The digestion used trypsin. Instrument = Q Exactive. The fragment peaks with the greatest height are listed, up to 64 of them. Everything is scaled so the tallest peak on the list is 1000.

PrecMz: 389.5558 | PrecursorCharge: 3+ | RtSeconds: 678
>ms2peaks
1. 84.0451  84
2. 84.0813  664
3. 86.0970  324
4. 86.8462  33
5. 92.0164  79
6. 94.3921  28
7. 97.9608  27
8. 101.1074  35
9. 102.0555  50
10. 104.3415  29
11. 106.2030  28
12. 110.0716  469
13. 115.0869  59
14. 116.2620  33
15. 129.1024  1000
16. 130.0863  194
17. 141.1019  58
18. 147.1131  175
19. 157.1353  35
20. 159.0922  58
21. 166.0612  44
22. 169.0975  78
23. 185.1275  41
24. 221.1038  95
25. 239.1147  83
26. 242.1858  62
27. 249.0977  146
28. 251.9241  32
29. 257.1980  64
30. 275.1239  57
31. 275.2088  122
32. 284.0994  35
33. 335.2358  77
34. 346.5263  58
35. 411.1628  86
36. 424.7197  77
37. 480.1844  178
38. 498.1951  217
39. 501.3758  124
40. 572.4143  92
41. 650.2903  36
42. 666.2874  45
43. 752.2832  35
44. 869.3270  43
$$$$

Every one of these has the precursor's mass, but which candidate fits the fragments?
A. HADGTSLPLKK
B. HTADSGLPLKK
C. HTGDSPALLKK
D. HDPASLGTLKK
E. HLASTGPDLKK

Candidate C. b and y ion matches: 2 for A, 3 for B, 9 for C, 2 for D and 2 for E.

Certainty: very strong
Explained peaks:
imm K-NH3 84.0813
imm L/I 86.0970
imm K 101.1074
imm H 110.0716
y1-H2O 129.1024
y1-NH3 130.0863
int(PA-CO) 141.1019
y1 147.1131
int(AL-CO) 157.1353
int(PA) 169.0975
int(AL) 185.1275
b2-H2O 221.1038
b2 239.1147
int(LK) 242.1858
y2-H2O 257.1980
y2 275.2088
y6++ 335.2358
b4 411.1628
b5-H2O 480.1844
b5 498.1951
y4 501.3758
y5 572.4143
b7 666.2874